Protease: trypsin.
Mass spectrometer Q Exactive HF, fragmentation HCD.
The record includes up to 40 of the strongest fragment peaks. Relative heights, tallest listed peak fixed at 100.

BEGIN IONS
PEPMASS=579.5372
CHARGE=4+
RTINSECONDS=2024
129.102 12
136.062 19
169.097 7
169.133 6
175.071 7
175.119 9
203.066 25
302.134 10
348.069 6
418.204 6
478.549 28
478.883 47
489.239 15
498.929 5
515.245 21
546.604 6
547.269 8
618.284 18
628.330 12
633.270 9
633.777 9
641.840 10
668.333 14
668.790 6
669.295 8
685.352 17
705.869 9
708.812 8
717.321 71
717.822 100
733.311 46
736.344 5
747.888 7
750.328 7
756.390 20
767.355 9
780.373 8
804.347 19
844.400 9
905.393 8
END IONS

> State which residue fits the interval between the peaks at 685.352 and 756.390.
The gap comes to 71.038. The residue that fits is alanine (A), residue mass 71.037.

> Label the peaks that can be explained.
733.31 = y6 | 515.25 = b5 | 756.39 = b8 | 804.35 = y7 | 618.28 = y5 | 685.35 = b7 | 489.24 = y4 | 628.33 = b6 | 641.84 = b13++ | 175.12 = y1 | 705.87 = b14++ | 844.40 = y16++ | 905.39 = y8 | 780.37 = y14++ | 418.20 = y3 | 736.34 = y13-NH3++

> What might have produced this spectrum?
* KADEALGAAQKAQQTADEANER, probability 99%

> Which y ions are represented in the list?
y1, y3, y4, y5, y6, y7, y8, y14 and y16.

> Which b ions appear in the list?
b5, b6, b7, b8, b13 and b14.